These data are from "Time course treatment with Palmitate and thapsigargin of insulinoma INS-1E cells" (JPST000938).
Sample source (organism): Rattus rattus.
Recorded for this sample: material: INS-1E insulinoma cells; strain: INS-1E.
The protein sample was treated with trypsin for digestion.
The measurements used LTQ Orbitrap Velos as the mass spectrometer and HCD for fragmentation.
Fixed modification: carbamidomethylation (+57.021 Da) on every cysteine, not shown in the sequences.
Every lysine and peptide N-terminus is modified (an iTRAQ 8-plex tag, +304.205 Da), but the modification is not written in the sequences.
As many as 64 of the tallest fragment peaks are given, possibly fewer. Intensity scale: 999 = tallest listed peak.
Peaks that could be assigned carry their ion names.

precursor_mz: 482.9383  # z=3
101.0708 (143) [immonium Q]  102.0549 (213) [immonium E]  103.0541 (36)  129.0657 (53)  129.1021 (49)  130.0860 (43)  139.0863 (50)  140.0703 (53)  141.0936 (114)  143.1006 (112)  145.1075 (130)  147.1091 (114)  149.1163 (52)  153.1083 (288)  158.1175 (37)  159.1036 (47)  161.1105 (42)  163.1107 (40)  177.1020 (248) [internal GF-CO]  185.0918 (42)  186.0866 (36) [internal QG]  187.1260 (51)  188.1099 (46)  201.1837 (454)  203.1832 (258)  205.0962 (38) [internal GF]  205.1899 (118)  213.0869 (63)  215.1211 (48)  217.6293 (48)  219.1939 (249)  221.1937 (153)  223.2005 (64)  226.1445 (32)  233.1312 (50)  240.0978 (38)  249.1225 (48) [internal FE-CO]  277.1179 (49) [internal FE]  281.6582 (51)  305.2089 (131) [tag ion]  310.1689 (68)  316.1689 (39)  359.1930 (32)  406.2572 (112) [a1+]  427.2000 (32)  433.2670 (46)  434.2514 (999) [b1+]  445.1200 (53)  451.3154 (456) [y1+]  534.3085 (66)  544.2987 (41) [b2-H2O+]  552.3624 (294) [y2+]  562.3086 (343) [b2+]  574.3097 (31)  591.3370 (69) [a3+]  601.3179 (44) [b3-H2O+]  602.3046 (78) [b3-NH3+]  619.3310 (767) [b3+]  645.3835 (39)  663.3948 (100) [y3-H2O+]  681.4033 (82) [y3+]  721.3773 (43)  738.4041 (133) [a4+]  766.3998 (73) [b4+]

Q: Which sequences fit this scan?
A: {"EQGFETK": "99%"}

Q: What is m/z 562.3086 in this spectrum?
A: The peak at m/z 562.3086 comes from b2+, that is, the first 2 residues (EQ), charge 1+.

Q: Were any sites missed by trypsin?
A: No, none.